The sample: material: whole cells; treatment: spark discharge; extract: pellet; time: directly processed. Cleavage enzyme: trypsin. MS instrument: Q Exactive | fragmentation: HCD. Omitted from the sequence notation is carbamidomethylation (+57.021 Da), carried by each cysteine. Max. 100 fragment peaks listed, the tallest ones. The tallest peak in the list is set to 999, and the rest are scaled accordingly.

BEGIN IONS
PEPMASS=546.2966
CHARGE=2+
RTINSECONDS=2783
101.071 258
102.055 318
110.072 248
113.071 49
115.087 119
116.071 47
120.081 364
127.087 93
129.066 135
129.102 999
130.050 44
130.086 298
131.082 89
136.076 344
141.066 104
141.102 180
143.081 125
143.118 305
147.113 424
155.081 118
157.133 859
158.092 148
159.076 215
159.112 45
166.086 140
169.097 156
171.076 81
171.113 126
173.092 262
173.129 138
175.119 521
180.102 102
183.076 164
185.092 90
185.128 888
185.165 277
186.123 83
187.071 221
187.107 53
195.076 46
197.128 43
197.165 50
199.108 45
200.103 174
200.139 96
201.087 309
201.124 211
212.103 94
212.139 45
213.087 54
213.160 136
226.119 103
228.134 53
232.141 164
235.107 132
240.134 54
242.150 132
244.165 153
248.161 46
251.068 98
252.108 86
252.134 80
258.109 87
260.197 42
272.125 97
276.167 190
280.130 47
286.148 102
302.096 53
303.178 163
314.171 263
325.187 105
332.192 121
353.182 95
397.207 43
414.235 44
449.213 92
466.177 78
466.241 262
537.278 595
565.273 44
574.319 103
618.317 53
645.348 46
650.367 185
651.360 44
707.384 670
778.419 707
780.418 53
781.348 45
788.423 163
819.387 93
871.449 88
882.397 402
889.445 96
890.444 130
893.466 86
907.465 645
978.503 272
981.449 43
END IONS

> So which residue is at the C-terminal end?
Arginine, symbol R.

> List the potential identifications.
LAEAGLAYQR - 0.99

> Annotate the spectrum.
101.07 is imm(Q), 102.06 is imm(E), 136.08 is imm(Y), 157.13 is a2, 158.09 is y1-NH3, 175.12 is y1, 185.13 is b2, 242.15 is int(AGL), 258.11 is int(EAG), 272.13 is int(AEA), 286.15 is y2-NH3, 303.18 is y2, 314.17 is b3, 449.21 is y3-NH3, 466.24 is y3, 537.28 is y4, 650.37 is y5, 707.38 is y6, 778.42 is y7, 889.45 is y8-H2O, 890.44 is y8-NH3, 907.47 is y8, 978.50 is y9

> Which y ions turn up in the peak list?
y1, y2, y3, y4, y5, y6, y7, y8 and y9.

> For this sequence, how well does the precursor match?
Referenced to the computed m/z of 546.2958, the error is +1.4 ppm.

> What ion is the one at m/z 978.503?
Ion y9 is the peak at m/z 978.503: the last 9 residues (AEAGLAYQR), charge 1+.

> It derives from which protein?
Uncharacterized protein (D9Q98_005341, A0A9D4TM20), residues 99 to 108.